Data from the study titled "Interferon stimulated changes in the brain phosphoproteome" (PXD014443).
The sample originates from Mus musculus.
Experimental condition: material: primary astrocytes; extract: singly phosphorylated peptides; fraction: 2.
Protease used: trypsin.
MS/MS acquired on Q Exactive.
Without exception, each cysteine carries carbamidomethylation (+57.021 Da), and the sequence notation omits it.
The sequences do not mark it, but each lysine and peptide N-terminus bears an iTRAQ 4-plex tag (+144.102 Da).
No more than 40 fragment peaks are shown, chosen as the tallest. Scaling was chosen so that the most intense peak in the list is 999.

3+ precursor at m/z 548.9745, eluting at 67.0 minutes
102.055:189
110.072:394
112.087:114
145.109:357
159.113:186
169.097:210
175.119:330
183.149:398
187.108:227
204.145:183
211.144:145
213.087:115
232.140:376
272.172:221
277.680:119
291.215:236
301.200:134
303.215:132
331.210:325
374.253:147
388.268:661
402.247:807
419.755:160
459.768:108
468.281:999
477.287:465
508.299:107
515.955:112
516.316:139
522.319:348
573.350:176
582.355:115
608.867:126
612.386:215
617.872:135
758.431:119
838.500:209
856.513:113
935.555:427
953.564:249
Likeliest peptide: SVAPLPPQRS(+79.97)PK
Conf.: 0.99
Next best: none found
Mass error: +0.8 ppm
Matched intensity: 63%
Cleavages seen: 6 of 11
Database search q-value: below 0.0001
Protein match: Rhotekin (Rtkn, Q8C6B2)
Protein positions: 535-546
Species: Mus musculus
Neutral mass: 1643.902 Da
Order taken from the database: P4-L5, P6-S10
Ion assignments: 468.281 = y7-H3PO4++; 402.247 = b3; 388.268 = y2; 935.555 = y7-H3PO4; 183.149 = internal PL-CO; 232.140 = b1; 145.109 = cleaved tag; 331.210 = b2; 291.215 = y1; 612.386 = b5; 169.097 = internal AP; 838.500 = y6-H3PO4; 204.145 = a1; 573.350 = y9-H3PO4++; 419.755 = y6-H3PO4++; 374.253 = a3; 211.144 = internal PL; 516.316 = parent-H3PO4+++; 303.215 = a2; 608.867 = y10-H3PO4++; 112.087 = immonium R-NH3